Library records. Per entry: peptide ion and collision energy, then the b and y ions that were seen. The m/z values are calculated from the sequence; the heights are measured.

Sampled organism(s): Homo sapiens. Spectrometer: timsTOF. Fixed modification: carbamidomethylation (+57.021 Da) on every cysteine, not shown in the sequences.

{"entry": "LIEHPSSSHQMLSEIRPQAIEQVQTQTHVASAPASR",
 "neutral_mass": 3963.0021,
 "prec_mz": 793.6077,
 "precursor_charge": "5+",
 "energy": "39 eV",
 "peaks": [[356.2180, 47, "b3"], [448.2408, 56, "y9^2"], [493.2769, 42, "b4"], [494.7460, 83, "b9^2"], [498.7647, 48, "y10^2"], [501.2780, 26, "y5"], [558.7753, 61, "b10^2"], [588.3100, 86, "y6"], [613.3178, 56, "y12^2"], [624.2955, 62, "b11^2"], [659.3471, 100, "y7"], [677.3471, 47, "y13^2"], [677.3617, 29, "b6"], [680.8375, 91, "b12^2"], [726.8813, 72, "y14^2"], [758.4155, 37, "y8"], [788.8748, 43, "b14^2"], [851.4258, 48, "b8"], [895.4744, 23, "y9"], [988.4847, 42, "b9"], [996.5221, 56, "y10"], [1071.5416, 24, "b19^2"], [1124.5807, 26, "y11"], [1194.6407, 59, "y22^2"], [1225.6284, 21, "y12"], [1353.6870, 31, "y13"], [1360.6678, 13, "b12"]]}

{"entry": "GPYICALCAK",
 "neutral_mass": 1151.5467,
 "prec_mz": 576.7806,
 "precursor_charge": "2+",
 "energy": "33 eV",
 "peaks": [[318.1448, 76, "b3"], [378.1806, 58, "y3"], [431.2289, 66, "b4"], [491.2646, 67, "y4"], [562.3018, 50, "y5"], [591.2595, 92, "b5"], [662.2966, 23, "b6"], [722.3324, 100, "y6"], [835.4164, 80, "y7"], [998.4798, 43, "y8"]]}

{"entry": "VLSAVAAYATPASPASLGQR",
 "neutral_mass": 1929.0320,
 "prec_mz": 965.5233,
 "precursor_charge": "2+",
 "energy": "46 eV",
 "peaks": [[371.2289, 100, "b4"], [541.3344, 66, "b6"], [728.4050, 43, "y7"], [846.4720, 56, "b9"], [983.5269, 75, "y10"], [1084.5746, 10, "y11"], [1155.6117, 42, "y12"], [1318.6750, 21, "y13"]]}

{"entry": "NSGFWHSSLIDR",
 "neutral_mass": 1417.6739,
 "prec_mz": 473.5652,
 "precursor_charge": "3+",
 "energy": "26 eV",
 "peaks": [[403.2299, 50, "y3"], [414.2221, 30, "y7^2"], [507.2618, 100, "y8^2"], [516.3140, 53, "y4"], [580.7960, 73, "y9^2"], [603.3461, 31, "y5"], [609.3067, 78, "y10^2"], [690.3781, 14, "y6"], [827.4370, 45, "y7"]]}

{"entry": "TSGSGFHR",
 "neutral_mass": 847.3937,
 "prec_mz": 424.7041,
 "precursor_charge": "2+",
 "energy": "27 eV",
 "peaks": [[312.1779, 64, "y2"], [459.2463, 44, "y3"], [603.2997, 33, "y5"], [660.3212, 89, "y6"], [747.3533, 100, "y7"]]}

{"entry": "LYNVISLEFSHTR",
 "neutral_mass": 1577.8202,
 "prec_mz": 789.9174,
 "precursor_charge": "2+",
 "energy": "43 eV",
 "peaks": [[276.1666, 36, "y2"], [277.1547, 24, "b2"], [391.1976, 85, "b3"], [413.2256, 23, "y3"], [490.2660, 46, "b4"], [500.2576, 56, "y4"], [647.3260, 29, "y5"], [690.3821, 16, "b6"], [776.3686, 53, "y6"], [889.4526, 23, "y7"], [976.4847, 100, "y8"], [1089.5687, 37, "y9"], [1188.6372, 17, "y10"], [1302.6801, 39, "y11"], [1303.6681, 24, "b11"]]}

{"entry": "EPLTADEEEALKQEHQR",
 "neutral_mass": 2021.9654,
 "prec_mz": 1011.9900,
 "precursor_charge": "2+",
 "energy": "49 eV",
 "peaks": [[441.2344, 74, "b4"], [569.2791, 26, "y4"], [697.3376, 74, "y5"], [1085.4634, 83, "b10"], [1138.5963, 100, "y9"], [1582.7456, 56, "y13"]]}

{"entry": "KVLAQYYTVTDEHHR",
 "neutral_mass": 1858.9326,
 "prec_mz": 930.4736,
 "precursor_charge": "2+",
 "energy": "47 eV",
 "peaks": [[412.2918, 9, "b4"], [449.2368, 80, "y3"], [540.3504, 100, "b5"], [578.2794, 76, "y4"], [693.3063, 78, "y5"], [703.4138, 53, "b6"], [893.4224, 42, "y7"], [967.5247, 20, "b8"], [994.4701, 47, "y8"], [1066.5931, 68, "b9"], [1157.5334, 59, "y9"], [1320.5968, 77, "y10"]]}

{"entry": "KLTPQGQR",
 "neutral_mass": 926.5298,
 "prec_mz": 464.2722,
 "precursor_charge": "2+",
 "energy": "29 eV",
 "peaks": [[242.1863, 35, "b2"], [343.2340, 26, "b3"], [360.1990, 26, "y3"], [488.2576, 17, "y4"], [585.3104, 62, "y5"], [686.3580, 100, "y6"], [799.4421, 58, "y7"]]}

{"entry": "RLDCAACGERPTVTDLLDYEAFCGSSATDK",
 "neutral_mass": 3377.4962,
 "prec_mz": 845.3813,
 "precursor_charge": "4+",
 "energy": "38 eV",
 "peaks": [[486.7082, 100, "y9^2"], [521.2566, 90, "y5"], [616.2872, 67, "b5"], [668.2797, 92, "y12^2"], [825.3407, 62, "y8"], [838.8773, 63, "y15^2"], [908.4274, 45, "b16^2"], [972.4091, 20, "y9"], [1022.4830, 55, "b18^2"], [1043.4463, 39, "y10"], [1168.5359, 41, "b20^2"]]}